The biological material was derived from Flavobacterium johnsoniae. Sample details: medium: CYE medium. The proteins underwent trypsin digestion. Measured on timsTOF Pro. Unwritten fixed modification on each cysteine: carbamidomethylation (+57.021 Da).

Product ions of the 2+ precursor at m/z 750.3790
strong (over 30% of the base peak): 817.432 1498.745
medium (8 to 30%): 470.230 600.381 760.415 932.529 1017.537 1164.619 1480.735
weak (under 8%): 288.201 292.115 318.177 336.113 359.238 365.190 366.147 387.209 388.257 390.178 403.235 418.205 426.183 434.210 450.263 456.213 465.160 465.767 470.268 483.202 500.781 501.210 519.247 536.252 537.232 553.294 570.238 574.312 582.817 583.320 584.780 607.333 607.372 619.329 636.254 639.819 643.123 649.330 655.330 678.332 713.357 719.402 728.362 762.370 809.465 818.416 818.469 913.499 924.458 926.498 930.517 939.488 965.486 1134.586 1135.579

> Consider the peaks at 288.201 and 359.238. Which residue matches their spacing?
The difference is 71.037, which corresponds to alanine (A), residue mass 71.037.

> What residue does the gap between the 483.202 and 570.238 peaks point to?
The gap is 87.036, which matches serine (S), residue mass 87.032.

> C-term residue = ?
Arginine (R)

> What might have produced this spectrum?
GFMFSLGCIQALR [99%]

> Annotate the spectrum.
817.432 -> y7+, 1017.537 -> y9+, 600.381 -> y5+, 1164.619 -> y10+, 760.415 -> y6+, 483.202 -> b4+, 639.819 -> y11-NH3++, 713.357 -> y12-NH3++, 359.238 -> y3+, 570.238 -> b5+, 930.517 -> y8+, 470.268 -> y4-NH3+, 288.201 -> y2+, 426.183 -> int(FMF), 465.767 -> y8++, 366.147 -> int(MFS), 582.817 -> y10++, 913.499 -> y8-NH3+

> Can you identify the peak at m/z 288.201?
m/z 288.201 is y2+: the last 2 residues (LR), charge 1+.

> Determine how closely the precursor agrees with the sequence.
With a calculated m/z of 750.3785, the error comes to +0.6 ppm.

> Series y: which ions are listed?
y2, y3, y5, y6, y7, y8, y9 and y10.

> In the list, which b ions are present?
b4 and b5.